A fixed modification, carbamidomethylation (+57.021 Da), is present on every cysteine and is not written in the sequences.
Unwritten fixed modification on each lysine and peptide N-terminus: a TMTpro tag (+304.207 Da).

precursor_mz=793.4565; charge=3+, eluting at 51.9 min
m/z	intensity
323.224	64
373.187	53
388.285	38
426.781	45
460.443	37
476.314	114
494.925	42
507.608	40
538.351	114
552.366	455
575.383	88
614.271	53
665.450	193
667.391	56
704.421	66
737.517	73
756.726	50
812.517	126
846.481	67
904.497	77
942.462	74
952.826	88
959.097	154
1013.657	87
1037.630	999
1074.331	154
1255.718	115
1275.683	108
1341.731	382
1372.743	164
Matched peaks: 552.37 y(2) +TK | 665.45 y(3) +I | 812.52 y(4) +F | 1037.63 y(6) +PQ | 1372.74 y(9) +GYD | 737.52 b(1) +K | 1341.73 b(7) | 373.19 PQF internal
Best match: KGPDGYDPQFITK [secure]
Chemical formula: C91[13C]21H175N19[15N]6O30 | Calculated mass: 2377.3463 Da | Explained intensity: 59% | Cleavages seen: 6 of 12 | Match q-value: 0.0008 | Protein: Helicase MOV-10 (MOV10, Q9HCE1) | Residues: 715-727 | Protein's organism: Homo sapiens | Order not shown by the fragments: G2-D4, G5-D7, P8-Q9, T12-K13

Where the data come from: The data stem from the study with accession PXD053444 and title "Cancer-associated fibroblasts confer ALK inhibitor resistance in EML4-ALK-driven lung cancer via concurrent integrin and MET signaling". This one is from Homo sapiens. Conditions of this sample: run type: fraction series; extract: whole proteome (no phospho-enrichment); tmt channels: vehicle (DMSO) or ALK inhibitor (AL1), monoculture or coculture with fibroblasts, 4 replicates each; fraction: 18. Proteins were digested with trypsin. Spectra were acquired on Q Exactive.